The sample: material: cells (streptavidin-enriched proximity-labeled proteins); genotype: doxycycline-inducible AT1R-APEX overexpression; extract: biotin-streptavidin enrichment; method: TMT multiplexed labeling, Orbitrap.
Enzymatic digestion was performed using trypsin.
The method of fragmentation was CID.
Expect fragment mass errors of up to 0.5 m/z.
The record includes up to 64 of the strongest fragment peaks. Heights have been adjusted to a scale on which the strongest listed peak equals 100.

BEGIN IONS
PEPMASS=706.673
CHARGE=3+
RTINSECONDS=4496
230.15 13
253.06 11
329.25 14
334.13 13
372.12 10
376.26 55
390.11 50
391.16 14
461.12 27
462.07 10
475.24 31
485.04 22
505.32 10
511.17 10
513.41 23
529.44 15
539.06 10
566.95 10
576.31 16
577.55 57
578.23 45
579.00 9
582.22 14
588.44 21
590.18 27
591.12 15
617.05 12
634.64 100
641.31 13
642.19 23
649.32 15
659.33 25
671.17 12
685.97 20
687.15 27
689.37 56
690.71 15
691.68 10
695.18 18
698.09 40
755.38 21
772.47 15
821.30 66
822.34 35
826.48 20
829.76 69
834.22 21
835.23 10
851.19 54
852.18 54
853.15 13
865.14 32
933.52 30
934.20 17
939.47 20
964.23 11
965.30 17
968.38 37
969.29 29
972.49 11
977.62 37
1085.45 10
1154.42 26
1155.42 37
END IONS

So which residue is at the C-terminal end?
F = phenylalanine.

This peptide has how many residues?
Residue count: 16.

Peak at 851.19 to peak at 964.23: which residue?
It works out to 113.04, which fits leucine or isoleucine (L/I) (residue mass 113.08).

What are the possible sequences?
1. (+229.16)-YAEDIFGELFNEAHSF (prob. 99%)

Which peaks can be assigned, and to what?
m/z 253.06: y2
m/z 390.11: y3
m/z 461.12: y4
m/z 590.18: y5
m/z 851.19: y7
m/z 964.23: y8
m/z 649.32: y11++
m/z 821.30: b5
m/z 968.38: b6
m/z 1154.42: b8
m/z 577.55: b8++
m/z 634.64: b9++
m/z 829.76: b12++
m/z 865.14: b13++
m/z 933.52: b14++
m/z 687.15: y6-NH3
m/z 834.22: y7-NH3
m/z 391.16: y3 isotope
m/z 462.07: y4 isotope
m/z 822.34: b5 isotope
m/z 835.23: y7-NH3 isotope
m/z 969.29: b6 isotope